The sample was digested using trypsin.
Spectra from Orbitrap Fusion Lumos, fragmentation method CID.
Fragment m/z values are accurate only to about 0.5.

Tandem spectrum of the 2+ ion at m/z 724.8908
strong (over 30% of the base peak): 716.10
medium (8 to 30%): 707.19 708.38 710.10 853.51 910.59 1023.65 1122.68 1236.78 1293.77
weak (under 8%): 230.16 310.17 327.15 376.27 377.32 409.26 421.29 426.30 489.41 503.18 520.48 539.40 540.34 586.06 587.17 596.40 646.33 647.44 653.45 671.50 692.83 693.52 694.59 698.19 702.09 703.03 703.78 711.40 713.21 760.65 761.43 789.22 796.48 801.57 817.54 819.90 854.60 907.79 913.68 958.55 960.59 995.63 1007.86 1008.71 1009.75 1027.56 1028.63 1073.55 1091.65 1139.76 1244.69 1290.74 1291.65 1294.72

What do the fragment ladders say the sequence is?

Precursor (2+) at m/z 724.8908: neutral mass 1447.767 Da.

y ladder, starting at 19.018 for water plus a proton, read from the C-terminus:
y? 327.15: +308.13 = residues left unassigned
y? 426.30: +99.15 = V
y? 539.40: +113.10 = L/I
y? 596.40: +57.00 = G
y? 796.48: +200.08 = possibly A + E, or L/I + S, or T + V (order not shown)
The last y ion falls 652.29 short of MH+, which corresponds to residues left unassigned

b-ion ladder, read starting at the N-terminus, from a single proton (1.007):
b2 540.34: +539.33 = possibly F + Y, or M(+15.99) + Y, after taking off the terminal +229.16 (order not shown)
b3 653.45: +113.11 = L/I
b5 853.51: +200.06 = possibly A + E, or L/I + S, or T + V (order not shown)
b6 910.59: +57.08 = G
b7 1023.65: +113.06 = L/I
b8 1122.68: +99.03 = V
b9 1236.78: +114.10 = N
b10 1293.77: +56.99 = G
The whole peptide (MH+ - H2O) lies 136.99 above the last b ion, matching H

The steps fix <gap 539.33>L<gap 200.06>GLVNGH, where a mass stands for residues that they leave open. L stands for leucine or isoleucine, which have the same mass.

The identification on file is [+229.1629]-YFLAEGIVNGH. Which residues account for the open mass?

- [+229.1629]-YF: calculated 539.295, observed 539.33
- AE: calculated 200.080, observed 200.06
Peptide mass: 1447.766 Da (calculated).

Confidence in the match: high
Fragment assignments:
310.17	y3-NH3
327.15	y3
409.26	y4-NH3
426.30	y4
539.40	y5
540.34	b2
596.40	y6
653.45	b3
716.10	prec-H2O++
796.48	y8
853.51	b5
854.60	b5 M+1
910.59	b6
995.63	a7
1023.65	b7
1122.68	b8
1236.78	b9
1293.77	b10
1294.72	b10 M+1